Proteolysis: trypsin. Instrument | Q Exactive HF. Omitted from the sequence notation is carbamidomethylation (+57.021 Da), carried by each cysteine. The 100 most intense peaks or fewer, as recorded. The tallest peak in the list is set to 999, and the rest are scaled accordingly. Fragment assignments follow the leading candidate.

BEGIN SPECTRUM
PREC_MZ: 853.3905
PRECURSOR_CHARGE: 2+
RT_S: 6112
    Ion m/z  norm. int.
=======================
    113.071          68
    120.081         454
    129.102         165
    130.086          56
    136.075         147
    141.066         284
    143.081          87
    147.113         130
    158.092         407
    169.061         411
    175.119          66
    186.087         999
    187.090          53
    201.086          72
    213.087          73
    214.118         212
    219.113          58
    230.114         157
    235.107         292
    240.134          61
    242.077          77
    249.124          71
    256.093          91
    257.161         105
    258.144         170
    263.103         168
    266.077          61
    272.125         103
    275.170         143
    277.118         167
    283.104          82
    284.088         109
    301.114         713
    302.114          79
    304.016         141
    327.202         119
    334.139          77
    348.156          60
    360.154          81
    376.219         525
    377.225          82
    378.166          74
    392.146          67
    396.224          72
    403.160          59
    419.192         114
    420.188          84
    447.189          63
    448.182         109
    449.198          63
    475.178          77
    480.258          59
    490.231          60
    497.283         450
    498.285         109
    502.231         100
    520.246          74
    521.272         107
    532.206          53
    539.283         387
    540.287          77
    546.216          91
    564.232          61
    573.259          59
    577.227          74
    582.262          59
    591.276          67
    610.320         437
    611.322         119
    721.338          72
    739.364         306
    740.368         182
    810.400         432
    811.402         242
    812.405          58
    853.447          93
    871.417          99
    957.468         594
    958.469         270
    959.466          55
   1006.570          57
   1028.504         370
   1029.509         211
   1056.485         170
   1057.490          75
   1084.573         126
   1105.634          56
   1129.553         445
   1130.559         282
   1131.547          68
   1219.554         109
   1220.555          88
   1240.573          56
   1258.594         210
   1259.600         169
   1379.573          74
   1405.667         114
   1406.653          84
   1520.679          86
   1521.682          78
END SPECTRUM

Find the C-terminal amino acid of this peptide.
Residue: lysine (K).

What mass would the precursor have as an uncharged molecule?
Result 1704.766 Da; calc: (m/z − 1.00728) × 2.

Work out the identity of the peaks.
147.113 y1 +K, 275.170 y2 +Q, 376.219 y3 +T, 539.283 y4 +Y, 610.320 y5 +A, 739.364 y6 +E, 810.400 y7 +A, 957.468 y8 +F, 1028.504 y9 +A, 1129.553 y10 +T, 1258.594 y11 +E, 1405.667 y12 +F, 1520.679 y13 +D, 186.087 b2 +NA, 301.114 b3 +D, 448.182 b4 +F, 577.227 b5 +E, 129.102 y1-H2O, 130.086 y1-NH3, 257.161 y2-H2O, 258.144 y2-NH3, 521.272 y4-H2O, 1240.573 y11-H2O, 169.061 b2-NH3, 283.104 b3-H2O, 284.088 b3-NH3, 158.092 a2, 420.188 a4, 201.086 internal AE, 219.113 internal AF, 230.114 internal TQ, 235.107 internal AY, 249.124 internal FE-CO, 263.103 internal DF, 272.125 internal AEA, 277.118 internal FE, 334.139 internal ADF, 348.156 internal FAE, 360.154 internal FET-H2O, 378.166 internal FET, 392.146 internal DFE, 419.192 internal AFAE, 120.081 immonium F, 136.075 immonium Y, 187.090 b2 isotope, 302.114 b3 isotope, 377.225 y3 isotope, 540.287 y4 isotope, 611.322 y5 isotope, 740.368 y6 isotope, 811.402 y7 isotope, 812.405 y7 2nd isotope, 958.469 y8 isotope, 959.466 y8 2nd isotope, 1029.509 y9 isotope, 1130.559 y10 isotope, 1259.600 y11 isotope, 1521.682 y13 isotope

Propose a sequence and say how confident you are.
NADFETAFAEAYTQK (99%)

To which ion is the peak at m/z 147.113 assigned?
Ion y1 is the peak at m/z 147.113: the last residue (K), charge 1+.

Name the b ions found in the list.
b2, b3, b4 and b5.